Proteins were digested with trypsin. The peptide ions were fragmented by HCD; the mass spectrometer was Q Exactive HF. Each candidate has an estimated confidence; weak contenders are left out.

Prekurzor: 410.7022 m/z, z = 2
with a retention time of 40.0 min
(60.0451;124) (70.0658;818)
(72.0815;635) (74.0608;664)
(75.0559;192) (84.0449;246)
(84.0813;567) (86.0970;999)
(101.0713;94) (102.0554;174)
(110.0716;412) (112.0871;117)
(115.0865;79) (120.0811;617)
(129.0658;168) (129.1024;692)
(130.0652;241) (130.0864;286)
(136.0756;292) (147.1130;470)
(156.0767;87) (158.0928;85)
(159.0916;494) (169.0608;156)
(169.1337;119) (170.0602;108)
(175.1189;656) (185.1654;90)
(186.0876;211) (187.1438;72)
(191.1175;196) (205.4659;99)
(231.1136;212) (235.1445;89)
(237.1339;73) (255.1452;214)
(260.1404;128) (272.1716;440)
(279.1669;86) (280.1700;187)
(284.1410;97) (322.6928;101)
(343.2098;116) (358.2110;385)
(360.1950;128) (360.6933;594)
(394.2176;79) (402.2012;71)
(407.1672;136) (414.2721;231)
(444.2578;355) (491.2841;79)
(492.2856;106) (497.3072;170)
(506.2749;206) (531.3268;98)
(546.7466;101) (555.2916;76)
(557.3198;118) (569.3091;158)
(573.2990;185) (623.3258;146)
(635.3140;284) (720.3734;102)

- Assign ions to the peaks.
  - y1+, 175.12
- y2+, 272.17
- y4+, 506.27
- y5+, 635.31
- b2+, 186.09
- y2-NH3+, 255.15
- b2-NH3+, 169.06
- a2+, 158.09
- imm(S), 60.05
- imm(P), 70.07
- imm(E-H2O), 84.04
- imm(Q), 101.07
- imm(E), 102.06
- imm(R-NH3), 112.09
- imm(F), 120.08

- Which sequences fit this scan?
  GQESFPR
Confidence: highly likely
Alternatives: none found